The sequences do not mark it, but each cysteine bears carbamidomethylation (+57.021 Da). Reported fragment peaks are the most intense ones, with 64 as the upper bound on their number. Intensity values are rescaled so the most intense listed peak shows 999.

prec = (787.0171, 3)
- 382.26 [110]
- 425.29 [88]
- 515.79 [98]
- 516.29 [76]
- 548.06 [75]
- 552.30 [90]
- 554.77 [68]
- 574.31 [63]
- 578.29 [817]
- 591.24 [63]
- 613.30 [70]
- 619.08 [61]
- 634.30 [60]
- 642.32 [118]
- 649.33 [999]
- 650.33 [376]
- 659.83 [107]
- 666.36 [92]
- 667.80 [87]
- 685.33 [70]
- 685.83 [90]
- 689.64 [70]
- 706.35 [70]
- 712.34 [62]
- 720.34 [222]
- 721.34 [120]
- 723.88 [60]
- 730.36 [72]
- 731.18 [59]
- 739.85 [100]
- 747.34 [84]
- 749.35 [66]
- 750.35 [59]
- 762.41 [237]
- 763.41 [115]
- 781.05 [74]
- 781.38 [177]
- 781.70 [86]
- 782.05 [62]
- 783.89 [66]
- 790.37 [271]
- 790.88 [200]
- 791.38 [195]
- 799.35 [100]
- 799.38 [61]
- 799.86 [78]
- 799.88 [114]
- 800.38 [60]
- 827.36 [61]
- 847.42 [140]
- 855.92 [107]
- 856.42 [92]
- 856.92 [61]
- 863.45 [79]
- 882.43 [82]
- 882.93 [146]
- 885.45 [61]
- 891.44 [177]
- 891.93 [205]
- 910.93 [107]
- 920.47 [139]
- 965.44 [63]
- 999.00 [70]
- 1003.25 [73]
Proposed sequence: TNMDEVHGGSPWGAGTIAGSDGSR
Estimated confidence: 0.90
Modified residues: none | Chemical formula: C96H147N31O37S | Calculated mass: 2358.0295 Da | Bond coverage: 8 of 23 | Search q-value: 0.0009 | Precursor neutral mass: 2358.029 Da | Termini: one end was not made by the enzyme | Residues the ladder does not order: T1-E5, V6-H7, G8-S10, P11-A14, G19-R24
Fragment matches:
578.29 y(6)
591.24 b(5)
649.33 y(7)
650.33 y(7)+i
666.36 y(14)²⁺
720.34 b(14)²⁺
739.85 b(15)-H2O²⁺
762.41 y(8)
763.41 y(8)+i
781.38 prec-H2O³⁺
790.37 b(16)-H2O²⁺
799.35 b(16)²⁺ or a(7)
827.36 b(7)
855.92 b(17)²⁺
863.45 y(9)
882.43 b(18)-H2O²⁺
891.44 b(18)²⁺
910.93 b(19)-H2O²⁺
920.47 y(10)

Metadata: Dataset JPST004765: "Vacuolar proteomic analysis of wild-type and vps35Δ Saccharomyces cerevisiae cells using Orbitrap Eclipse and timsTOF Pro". The sample comes from Saccharomyces cerevisiae. Recorded for this sample: strain: BY4741; material: isolated vacuoles; genotype: vps35 deletion; time: stationary phase. The sample was digested using trypsin. Fragments were measured at unit resolution, so match them within 0.5 m/z.